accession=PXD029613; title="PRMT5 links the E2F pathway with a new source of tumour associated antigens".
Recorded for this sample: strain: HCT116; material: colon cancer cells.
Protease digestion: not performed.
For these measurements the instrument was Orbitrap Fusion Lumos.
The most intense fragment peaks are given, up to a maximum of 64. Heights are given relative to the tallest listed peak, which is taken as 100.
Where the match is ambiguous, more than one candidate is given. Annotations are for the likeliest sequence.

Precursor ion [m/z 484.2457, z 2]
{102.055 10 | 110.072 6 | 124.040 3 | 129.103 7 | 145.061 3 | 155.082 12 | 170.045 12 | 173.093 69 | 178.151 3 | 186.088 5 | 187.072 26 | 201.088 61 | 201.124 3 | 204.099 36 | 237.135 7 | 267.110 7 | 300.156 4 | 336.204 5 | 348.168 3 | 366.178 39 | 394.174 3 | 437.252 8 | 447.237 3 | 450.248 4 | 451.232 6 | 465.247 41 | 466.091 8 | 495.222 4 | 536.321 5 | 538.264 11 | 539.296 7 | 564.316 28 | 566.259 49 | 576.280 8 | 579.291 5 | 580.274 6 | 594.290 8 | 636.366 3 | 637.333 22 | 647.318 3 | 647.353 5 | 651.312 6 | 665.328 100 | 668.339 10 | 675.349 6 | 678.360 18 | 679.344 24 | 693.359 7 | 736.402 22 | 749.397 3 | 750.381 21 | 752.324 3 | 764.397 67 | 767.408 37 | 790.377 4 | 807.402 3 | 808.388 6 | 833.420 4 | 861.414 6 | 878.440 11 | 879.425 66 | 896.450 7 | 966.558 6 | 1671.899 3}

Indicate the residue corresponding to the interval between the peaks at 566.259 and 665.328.
The gap is 99.069, which matches valine (V), residue mass 99.068.

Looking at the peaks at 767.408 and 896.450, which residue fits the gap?
The difference is 129.042, which corresponds to glutamate (E), residue mass 129.043.

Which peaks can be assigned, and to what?
102.055 = Imm-E | 110.072 = Imm-H | 173.093 = a2 | 186.088 = y2-H2O | 187.072 = y2-NH3 | 201.088 = b2 | 204.099 = y2 | 237.135 = internal HV | 267.110 = internal EH | 300.156 = b3 | 336.204 = internal HVV | 348.168 = internal VEH-H2O | 366.178 = internal VEH | 450.248 = internal HVVN | 465.247 = internal VEHV | 495.222 = internal EVEH | 538.264 = a5 | 539.296 = y5 | 566.259 = b5 | 637.333 = a6 | 647.318 = b6-H2O | 651.312 = y6-NH3 | 665.328 = b6 | 668.339 = y6 | 736.402 = a7 | 749.397 = y7-H2O | 750.381 = y7-NH3 | 764.397 = b7 | 767.408 = y7 | 861.414 = b8-NH3 | 878.440 = b8 | 879.425 = y8-NH3 | 896.450 = y8

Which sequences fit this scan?
1. AEVEHVVNA (99%)

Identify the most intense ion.
At m/z 665.328 the ion is b6, which denotes the first 6 residues (AEVEHV), charge 1+.

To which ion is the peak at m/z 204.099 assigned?
What appears at m/z 204.099 is y2, namely the last 2 residues (NA), charge 1+.

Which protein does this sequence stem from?
L-xylulose reductase (DCXR, Q7Z4W1), residues 210 to 218.

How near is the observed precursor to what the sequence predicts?
A theoretical m/z of 484.2458 puts the error at -0.2 ppm.